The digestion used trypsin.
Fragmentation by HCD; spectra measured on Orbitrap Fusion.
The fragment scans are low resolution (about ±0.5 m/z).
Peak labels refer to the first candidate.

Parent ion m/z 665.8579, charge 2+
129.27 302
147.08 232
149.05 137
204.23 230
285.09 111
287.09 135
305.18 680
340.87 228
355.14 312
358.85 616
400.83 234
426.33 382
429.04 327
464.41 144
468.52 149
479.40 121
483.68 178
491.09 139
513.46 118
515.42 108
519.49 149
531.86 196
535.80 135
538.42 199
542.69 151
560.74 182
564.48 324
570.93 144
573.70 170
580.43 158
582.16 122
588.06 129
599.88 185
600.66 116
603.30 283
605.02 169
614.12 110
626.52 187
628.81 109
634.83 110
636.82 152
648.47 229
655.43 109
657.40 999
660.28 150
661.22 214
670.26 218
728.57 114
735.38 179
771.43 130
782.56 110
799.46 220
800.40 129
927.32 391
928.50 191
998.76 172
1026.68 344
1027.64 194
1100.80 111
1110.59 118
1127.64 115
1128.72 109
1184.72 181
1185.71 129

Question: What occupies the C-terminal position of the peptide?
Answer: Lysine [K].

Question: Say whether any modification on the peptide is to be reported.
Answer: No.

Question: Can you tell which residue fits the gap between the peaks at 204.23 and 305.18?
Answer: Measured gap 100.95 versus residue mass 101.05: a match to threonine (T).

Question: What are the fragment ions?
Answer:
129.27 a1 or y1-H2O
147.08 y1
204.23 y2
287.09 y3-H2O
305.18 y3
564.48 b11++
588.06 y12++
661.22 y6
670.26 b7
771.43 y8-H2O or a8
799.46 b8
800.40 b8 M+1
927.32 b9
928.50 b9 M+1
1026.68 b10
1027.64 b10 M+1
1110.59 b11-NH3
1127.64 b11
1184.72 b12
1185.71 b12 M+1

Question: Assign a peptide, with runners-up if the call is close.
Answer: RLNSAGAEQVTGK (confidence 99%)

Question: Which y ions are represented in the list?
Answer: y1, y2, y3, y6 and y12.

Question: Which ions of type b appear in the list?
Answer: b7, b8, b9, b10, b11 and b12.

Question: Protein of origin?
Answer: Uncharacterized protein (BK022_10110, A0A1S1P6R5), residues 35 to 47 (not unique: other genes encoding it, 1).